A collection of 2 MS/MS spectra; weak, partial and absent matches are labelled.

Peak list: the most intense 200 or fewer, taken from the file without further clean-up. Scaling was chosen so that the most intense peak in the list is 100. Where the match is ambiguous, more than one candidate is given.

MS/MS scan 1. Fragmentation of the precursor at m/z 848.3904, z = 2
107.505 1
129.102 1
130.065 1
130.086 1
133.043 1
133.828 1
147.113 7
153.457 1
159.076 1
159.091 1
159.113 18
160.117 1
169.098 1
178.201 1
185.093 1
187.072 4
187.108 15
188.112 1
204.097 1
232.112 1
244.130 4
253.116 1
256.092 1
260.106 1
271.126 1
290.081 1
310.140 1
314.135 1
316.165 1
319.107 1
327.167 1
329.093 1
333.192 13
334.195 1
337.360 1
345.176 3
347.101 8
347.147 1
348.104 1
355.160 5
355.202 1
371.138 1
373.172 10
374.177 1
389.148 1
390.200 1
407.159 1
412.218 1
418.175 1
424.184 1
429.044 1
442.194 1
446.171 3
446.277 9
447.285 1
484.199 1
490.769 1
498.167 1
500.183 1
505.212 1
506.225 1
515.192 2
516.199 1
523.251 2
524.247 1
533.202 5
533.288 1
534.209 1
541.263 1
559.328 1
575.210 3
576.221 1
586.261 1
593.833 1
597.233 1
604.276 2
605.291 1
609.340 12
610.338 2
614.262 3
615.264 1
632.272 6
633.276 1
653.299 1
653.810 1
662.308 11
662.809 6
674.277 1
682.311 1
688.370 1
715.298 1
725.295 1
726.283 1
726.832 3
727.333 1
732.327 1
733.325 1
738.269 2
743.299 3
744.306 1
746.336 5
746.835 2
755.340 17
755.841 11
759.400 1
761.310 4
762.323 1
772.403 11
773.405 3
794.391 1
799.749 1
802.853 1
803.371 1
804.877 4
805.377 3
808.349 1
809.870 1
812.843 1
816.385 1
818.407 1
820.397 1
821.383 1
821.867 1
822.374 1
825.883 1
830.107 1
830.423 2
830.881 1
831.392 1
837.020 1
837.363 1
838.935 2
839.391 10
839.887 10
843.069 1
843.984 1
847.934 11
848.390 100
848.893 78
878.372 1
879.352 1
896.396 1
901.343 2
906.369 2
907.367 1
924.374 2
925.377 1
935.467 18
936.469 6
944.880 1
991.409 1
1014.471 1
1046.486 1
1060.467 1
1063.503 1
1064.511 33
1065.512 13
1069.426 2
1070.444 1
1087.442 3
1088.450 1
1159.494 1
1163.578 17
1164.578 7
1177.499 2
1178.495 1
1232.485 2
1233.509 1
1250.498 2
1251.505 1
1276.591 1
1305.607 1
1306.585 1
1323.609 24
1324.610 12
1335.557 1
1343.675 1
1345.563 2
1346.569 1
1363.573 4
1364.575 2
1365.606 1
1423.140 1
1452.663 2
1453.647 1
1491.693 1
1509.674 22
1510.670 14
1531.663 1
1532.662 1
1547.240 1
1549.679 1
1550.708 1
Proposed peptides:
* SVGEC(+57.02)VEYYYLWK [0.99]
Molecular formula: C80H110N16O23S | Error: +0.7 ppm | Matched intensity: 88% | Cleavages seen: 12 of 12 | Observed mass: 1694.766 Da
Peak annotations: 848.390 (p^2+) | 848.893 (p^2+ 13C) | 1064.511 (y7) | 1323.609 (y9) | 1509.674 (y11) | 159.113 (a2) | 935.467 (y6) | 1163.578 (y8) | 755.340 (y11^2+) | 187.108 (b2) | 1510.670 (y11 13C) | 333.192 (y2) | 1065.512 (y7 13C) | 1324.610 (y9 13C) | 609.340 (y4) | 662.308 (y9^2+) | 755.841 (y11^2+ 13C) | 772.403 (y5) | 839.391 (p-H2O^2+) | 839.887 (p-H2O^2+ 13C) | 373.172 (b4) | 446.277 (y3) | 347.101 (int GEC(+57.02)) | 1164.578 (y8 13C) | 147.113 (y1) | 632.272 (b6) | 936.469 (y6 13C) | 662.809 (y9^2+ 13C) | 533.202 (b5) | 355.160 (b4-H2O) | 746.336 (y11-H2O^2+) | 244.130 (b3) | 187.072 (int GE) | 804.877 (y12^2+) | 761.310 (b7) | 446.171 (int VGEC(+57.02)) | 773.405 (y5 13C) | 345.176 (a4) | 614.262 (b6-H2O) | 805.377 (y12^2+ 13C) | 1087.442 (b9) | 743.299 (b7-H2O) | 726.832 (y10^2+) | 924.374 (b8) | 746.835 (y11-H2O^2+ 13C) | 610.338 (y4 13C) | 1452.663 (y10) | 1069.426 (b9-H2O) | 515.192 (b5-H2O) | 906.369 (b8-H2O) | 1250.498 (b10) | 1232.485 (b10-H2O) | 604.276 (a6) | 1549.679 (b12) | 130.086 (y1-NH3) | 334.195 (y2 13C) | 389.148 (int EC(+57.02)V) | 727.333 (y10^2+ 13C) | 1251.505 (b10 13C) | 260.106 (int C(+57.02)V) | 133.043 (imm. C(cam)) | 374.177 (b4 13C) | 633.276 (b6 13C) | 925.377 (b8 13C) | 907.367 (b8-H2O 13C) | 1088.450 (b9 13C) | 316.165 (y2-NH3) | 505.212 (a5) | 534.209 (b5 13C) | 290.081 (int EC(+57.02)) | 744.306 (b7-H2O 13C) | 159.091 (imm. W) | 159.076 (int GE-CO) | 653.299 (y9-H2O^2+) | 129.102 (y1-H2O) | 188.112 (b2 13C) | 1531.663 (b12-H2O) | 615.264 (b6-H2O 13C) | 371.138 (int EC(+57.02)V-H2O) | 160.117 (a2 13C) | 524.247 (y7-NH3^2+) | 232.112 (int C(+57.02)V-CO) | 1306.585 (y9-NH3) | 516.199 (b5-H2O 13C) | 1532.662 (b12-H2O 13C) | 1305.607 (y9-H2O) | 329.093 (int GEC(+57.02)-H2O) | 348.104 (int GEC(+57.02) 13C) | 169.098 (b2-H2O)

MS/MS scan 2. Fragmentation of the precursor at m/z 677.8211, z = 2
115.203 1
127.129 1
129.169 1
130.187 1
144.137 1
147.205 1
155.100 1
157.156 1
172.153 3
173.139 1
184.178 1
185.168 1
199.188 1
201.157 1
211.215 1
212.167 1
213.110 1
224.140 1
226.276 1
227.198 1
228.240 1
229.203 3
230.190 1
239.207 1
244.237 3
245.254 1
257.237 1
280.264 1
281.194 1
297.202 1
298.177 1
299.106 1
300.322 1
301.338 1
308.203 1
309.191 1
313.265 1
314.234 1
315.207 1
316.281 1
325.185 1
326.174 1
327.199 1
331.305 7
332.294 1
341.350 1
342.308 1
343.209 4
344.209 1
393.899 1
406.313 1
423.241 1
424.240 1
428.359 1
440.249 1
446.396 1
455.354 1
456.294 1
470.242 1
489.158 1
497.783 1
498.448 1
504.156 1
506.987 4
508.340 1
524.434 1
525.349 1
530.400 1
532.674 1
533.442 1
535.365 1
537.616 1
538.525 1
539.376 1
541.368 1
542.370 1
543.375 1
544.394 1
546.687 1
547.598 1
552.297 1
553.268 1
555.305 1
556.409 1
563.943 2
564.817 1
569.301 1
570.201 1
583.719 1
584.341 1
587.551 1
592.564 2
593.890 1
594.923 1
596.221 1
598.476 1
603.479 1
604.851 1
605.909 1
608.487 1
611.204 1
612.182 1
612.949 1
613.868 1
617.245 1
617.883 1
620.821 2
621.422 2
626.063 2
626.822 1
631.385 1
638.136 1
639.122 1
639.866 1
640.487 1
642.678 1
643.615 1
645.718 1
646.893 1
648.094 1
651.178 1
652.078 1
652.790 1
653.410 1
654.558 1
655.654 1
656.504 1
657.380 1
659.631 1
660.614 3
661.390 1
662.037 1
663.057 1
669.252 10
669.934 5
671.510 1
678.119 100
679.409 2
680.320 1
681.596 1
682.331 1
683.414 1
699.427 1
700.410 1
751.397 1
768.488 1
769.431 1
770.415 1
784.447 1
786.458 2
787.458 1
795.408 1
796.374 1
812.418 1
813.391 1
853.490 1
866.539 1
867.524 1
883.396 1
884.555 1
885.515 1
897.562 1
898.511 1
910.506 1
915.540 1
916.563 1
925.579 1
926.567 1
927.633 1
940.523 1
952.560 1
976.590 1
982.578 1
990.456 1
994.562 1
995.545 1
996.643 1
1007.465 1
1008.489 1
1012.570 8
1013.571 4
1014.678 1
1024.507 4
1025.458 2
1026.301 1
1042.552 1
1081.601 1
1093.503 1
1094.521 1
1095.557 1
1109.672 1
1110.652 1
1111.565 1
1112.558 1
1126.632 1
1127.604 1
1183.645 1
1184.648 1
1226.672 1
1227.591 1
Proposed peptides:
* NGGNPESRPDSPK [0.60]
Observed mass: 1353.628 Da
Peak annotations: none made

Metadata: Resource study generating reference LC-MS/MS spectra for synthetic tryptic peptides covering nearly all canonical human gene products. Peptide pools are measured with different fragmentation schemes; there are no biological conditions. Experimental condition: run type: standard. Spectra were acquired by HCD fragmentation. Origin: chemical peptide synthesis.